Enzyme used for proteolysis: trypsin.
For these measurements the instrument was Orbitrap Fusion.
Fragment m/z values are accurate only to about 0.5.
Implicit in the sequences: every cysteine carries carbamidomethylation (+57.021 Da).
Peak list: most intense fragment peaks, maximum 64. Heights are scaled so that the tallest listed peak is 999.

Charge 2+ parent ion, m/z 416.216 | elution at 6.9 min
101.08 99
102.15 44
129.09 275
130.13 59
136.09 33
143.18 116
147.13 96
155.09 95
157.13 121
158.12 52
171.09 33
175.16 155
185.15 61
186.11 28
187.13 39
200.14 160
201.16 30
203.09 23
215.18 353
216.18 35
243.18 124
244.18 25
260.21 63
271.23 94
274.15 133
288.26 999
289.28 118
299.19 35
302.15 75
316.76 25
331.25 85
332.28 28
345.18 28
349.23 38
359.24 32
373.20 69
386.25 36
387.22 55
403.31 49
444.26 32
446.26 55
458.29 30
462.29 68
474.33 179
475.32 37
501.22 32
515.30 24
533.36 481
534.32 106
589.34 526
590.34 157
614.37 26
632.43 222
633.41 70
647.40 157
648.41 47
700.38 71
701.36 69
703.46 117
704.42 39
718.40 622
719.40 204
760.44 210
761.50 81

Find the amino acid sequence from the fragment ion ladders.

The precursor appears at m/z 416.216 with charge 2+; its neutral mass is 830.417 Da.

y ladder from the C-terminus, baseline water + proton = 19.018:
y1 175.16: +156.14 = R
y2 288.26: +113.10 = L/I
y3 403.31: +115.05 = D
y4 474.33: +71.02 = A
y5 589.34: +115.01 = D
y6 718.40: +129.06 = E
Gap from the last y ion to MH+: 113.02 = L/I

So the match is IEDADIR, and its mass works out to 830.413 Da. The masses do not tell L from I, so that choice is not read from the ladders.

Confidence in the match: 0.99
Peak labels: [(157.13, "y1-H2O"), (175.16, "y1"), (215.18, "a2"), (243.18, "b2"), (271.23, "y2-NH3"), (288.26, "y2"), (386.25, "y3-NH3"), (403.31, "y3"), (474.33, "y4"), (475.32, "y4 isotope"), (589.34, "y5"), (590.34, "y5 isotope"), (700.38, "y6-H2O"), (718.40, "y6"), (719.40, "y6 isotope")]